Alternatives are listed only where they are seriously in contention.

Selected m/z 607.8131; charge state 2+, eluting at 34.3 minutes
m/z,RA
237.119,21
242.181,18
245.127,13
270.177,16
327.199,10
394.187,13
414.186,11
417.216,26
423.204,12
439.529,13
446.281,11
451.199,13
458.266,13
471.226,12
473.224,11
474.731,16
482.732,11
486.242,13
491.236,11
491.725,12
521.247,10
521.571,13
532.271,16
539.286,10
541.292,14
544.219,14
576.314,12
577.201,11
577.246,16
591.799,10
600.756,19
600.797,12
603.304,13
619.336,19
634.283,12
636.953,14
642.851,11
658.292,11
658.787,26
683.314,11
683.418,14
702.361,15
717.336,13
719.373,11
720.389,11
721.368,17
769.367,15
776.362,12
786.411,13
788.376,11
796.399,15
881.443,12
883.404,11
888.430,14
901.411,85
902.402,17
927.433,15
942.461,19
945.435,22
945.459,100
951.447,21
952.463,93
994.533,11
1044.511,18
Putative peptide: [+57.0215]-IVGWYHTGPK
How sure: 75%
Precursor neutral mass: 1213.612 Da
Matched peaks: 539.286 -> y5, 702.361 -> y6 +Y, 888.430 -> y7 +W, 945.459 -> y8 +G, 473.224 -> y8++, 1044.511 -> y9 +V, 270.177 -> b2 +[+57.0215]-IV, 327.199 -> b3 +G, 486.242 -> b8++, 927.433 -> y8-H2O, 242.181 -> a2

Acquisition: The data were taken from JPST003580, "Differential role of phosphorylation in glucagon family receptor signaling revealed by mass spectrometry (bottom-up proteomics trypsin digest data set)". The sample derives from Homo sapiens. Experimental condition: strain: FreeStyle 293-F; material: cells; treatment: vehicle (DMSO); time: 10 min. Cleavage enzyme: trypsin.